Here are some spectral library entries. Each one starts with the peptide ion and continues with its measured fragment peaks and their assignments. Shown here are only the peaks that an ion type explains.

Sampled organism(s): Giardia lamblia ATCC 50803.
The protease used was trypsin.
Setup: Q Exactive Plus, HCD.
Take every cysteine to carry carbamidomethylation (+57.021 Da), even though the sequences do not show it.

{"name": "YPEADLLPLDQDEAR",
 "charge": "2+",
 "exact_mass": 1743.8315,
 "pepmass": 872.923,
 "peakList": [[136.076,7,"immonium Y"],[175.119,4,"y1+"],[199.108,2,"PE-CO internal"],[227.103,10,"PE internal"],[233.128,8,"a2+"],[246.156,4,"y2+"],[261.123,8,"b2+"],[298.139,13,"PEA internal"],[300.156,3,"ADL internal"],[375.199,6,"y3+"],[390.166,9,"b3+"],[413.167,19,"PEAD internal"],[433.208,2,"a4+"],[461.203,4,"b4+"],[526.251,9,"PEADL internal"],[558.219,3,"b5-H2O+"],[576.228,9,"b5+"],[618.284,11,"y5+"],[639.335,10,"PEADLL internal"],[661.318,10,"a6+"],[689.314,9,"b6+"],[733.311,4,"y6+"],[774.403,8,"a7+"],[791.394,3,"y14++"],[802.398,7,"b7+"],[846.396,3,"y7+"],[926.419,2,"y8-NH3+"],[943.448,100,"y8+"],[1056.531,22,"y9+"],[1169.617,11,"y10+"],[1284.644,12,"y11+"],[1355.682,10,"y12+"],[1484.722,8,"y13+"]]}
Reliability: 99%

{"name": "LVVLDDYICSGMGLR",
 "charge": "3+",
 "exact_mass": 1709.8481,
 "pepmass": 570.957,
 "peakList": [[133.043,33,"immonium C(cam)"],[136.076,53,"immonium Y"],[175.119,27,"y1+"],[185.165,60,"a2+"],[201.123,13,"LD-CO internal"],[213.160,49,"b2+"],[229.118,14,"LD internal"],[312.228,16,"b3+"],[344.145,10,"LDD internal"],[345.224,21,"y3+"],[443.215,14,"VLDD internal"],[476.265,11,"y4+"],[507.208,14,"LDDY internal"],[533.286,36,"y5+"],[620.317,70,"y6+"],[655.365,10,"b6+"],[780.348,100,"y7+"],[1286.549,11,"y11+"]]}
Reliability: 99%

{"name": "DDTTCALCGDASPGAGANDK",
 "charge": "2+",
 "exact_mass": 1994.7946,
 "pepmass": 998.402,
 "peakList": [[232.075,6,"CA internal"],[262.085,4,"TC internal"],[262.140,4,"y2+"],[314.098,6,"b3-H2O+"],[332.110,7,"b3+"],[333.121,6,"TCA internal"],[345.160,7,"CAL internal"],[376.182,10,"y3+"],[415.145,13,"b4-H2O+"],[433.157,5,"b4+"],[447.217,4,"y4+"],[504.242,24,"y5+"],[575.180,6,"b5-H2O+"],[575.279,7,"y6+"],[632.300,7,"y7+"],[646.216,12,"b6-H2O+"],[664.225,14,"b6+"],[711.346,7,"y8-H2O+"],[712.327,9,"y8-NH3+"],[729.353,100,"y8+"],[759.299,10,"b7-H2O+"],[777.311,10,"b7+"],[816.385,25,"y9+"],[887.421,16,"y10+"],[1002.447,9,"y11+"],[1059.469,40,"y12+"],[1201.489,4,"y13-H2O+"],[1202.477,7,"y13-NH3+"],[1219.502,48,"y13+"],[1332.586,24,"y14+"],[1403.623,16,"y15+"],[1563.646,6,"y16+"]]}
Reliability: 99%

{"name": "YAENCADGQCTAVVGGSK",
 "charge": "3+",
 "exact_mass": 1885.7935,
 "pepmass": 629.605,
 "peakList": [[133.043,43,"immonium C(cam)"],[136.076,63,"immonium Y"],[147.113,15,"y1+"],[173.092,10,"TA internal"],[186.088,29,"GQ internal"],[207.113,48,"a2+"],[234.144,14,"y2+"],[235.108,42,"b2+"],[275.081,12,"NC internal"],[291.166,17,"y3+"],[301.114,13,"DGQ internal"],[348.188,95,"y4+"],[364.151,16,"b3+"],[439.723,11,"y9++"],[447.256,100,"y5+"],[461.143,10,"NCAD internal"],[478.194,21,"b4+"],[546.325,85,"y6+"],[617.362,97,"y7+"],[621.195,10,"b5-NH3+"],[638.223,25,"b5+"],[692.232,11,"b6-NH3+"],[709.259,15,"b6+"],[718.409,94,"y8+"],[824.287,26,"b7+"],[878.439,78,"y9+"]]}
Reliability: 99%